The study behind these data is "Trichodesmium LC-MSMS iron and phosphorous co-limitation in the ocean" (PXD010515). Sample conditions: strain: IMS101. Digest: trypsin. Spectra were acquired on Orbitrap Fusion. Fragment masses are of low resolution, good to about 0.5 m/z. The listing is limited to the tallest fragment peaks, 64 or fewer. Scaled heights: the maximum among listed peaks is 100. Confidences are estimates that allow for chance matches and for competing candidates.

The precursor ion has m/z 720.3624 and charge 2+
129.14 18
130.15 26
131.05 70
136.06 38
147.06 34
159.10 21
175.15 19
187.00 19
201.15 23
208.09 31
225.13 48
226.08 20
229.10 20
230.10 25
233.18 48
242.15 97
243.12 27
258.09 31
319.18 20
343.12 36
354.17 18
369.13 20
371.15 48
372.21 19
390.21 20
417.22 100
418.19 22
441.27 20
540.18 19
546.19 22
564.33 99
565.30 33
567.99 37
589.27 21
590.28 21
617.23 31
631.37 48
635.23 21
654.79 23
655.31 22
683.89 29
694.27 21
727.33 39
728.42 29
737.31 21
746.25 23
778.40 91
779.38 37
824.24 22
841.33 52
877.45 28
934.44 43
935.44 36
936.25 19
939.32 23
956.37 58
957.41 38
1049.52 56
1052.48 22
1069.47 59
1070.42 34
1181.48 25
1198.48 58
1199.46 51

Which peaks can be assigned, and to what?
| m/z | ion |
|---|---|
| 417.22 | y4 |
| 564.33 | y5 |
| 242.15 | b2 |
| 1069.47 | y9 |
| 956.37 | y8 |
| 1198.48 | y10 |
| 841.33 | y7 |
| 1199.46 | y10 iso1 |
| 371.15 | b3 |
| 225.13 | b2-NH3 |
| 727.33 | y6 |
| 136.06 | immonium Y |
| 957.41 | y8 iso1 |
| 343.12 | a3 |
| 1070.42 | y9 iso1 |
| 147.06 | y1 |
| 565.30 | y5 iso1 |
| 1181.48 | y10-NH3 |
| 654.79 | y11-H2O++ |
| 418.19 | y4 iso1 |
| 546.19 | y5-H2O |
| 1052.48 | y9-NH3 or a9 |
| 229.10 | y2-NH3 |
| 354.17 | b3-NH3 |
| 129.14 | y1-H2O |

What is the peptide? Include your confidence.
LQELDNYFGNVK, 0.99

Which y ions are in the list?
y1, y4, y5, y6, y7, y8, y9 and y10.